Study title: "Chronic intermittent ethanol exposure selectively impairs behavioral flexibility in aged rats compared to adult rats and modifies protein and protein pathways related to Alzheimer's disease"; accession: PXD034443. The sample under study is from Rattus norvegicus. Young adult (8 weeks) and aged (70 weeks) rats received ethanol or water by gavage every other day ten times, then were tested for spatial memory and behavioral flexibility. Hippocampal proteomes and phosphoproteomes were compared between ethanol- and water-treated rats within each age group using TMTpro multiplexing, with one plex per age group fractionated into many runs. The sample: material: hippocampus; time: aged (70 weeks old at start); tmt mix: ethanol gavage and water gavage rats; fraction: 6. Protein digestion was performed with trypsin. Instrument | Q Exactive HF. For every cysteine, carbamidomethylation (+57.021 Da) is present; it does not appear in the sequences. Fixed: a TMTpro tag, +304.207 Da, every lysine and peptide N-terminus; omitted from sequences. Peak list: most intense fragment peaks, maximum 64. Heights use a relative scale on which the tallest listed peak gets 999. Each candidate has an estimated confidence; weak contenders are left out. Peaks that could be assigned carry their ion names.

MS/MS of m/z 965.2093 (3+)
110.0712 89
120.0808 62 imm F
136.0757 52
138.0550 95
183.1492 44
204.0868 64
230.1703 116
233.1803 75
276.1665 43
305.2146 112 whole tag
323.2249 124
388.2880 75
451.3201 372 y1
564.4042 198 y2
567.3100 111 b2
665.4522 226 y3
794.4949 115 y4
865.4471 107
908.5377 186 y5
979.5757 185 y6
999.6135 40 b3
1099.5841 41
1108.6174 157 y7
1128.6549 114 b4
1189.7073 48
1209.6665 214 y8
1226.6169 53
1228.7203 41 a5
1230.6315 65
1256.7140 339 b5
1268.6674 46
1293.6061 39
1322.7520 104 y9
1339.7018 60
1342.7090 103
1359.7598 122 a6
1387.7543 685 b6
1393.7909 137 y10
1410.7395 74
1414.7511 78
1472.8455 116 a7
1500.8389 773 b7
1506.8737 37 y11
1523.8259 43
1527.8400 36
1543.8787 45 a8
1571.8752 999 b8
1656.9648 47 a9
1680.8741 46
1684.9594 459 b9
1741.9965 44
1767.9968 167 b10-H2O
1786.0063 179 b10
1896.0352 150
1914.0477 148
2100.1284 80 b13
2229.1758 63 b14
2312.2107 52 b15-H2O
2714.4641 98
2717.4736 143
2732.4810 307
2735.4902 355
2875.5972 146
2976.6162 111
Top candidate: FDKEQMIALTEANETLK (confidence 0.99)
Modifications: only the fixed ones
Chemical formula: C110[13C]21H216N24[15N]6O39S
Explained intensity: 68%
Backbone bonds with an ion: 15 of 16
Protein: Golgin A3 (Golga3, D3ZLD5)
Location: 937-953
Taxon: Rattus norvegicus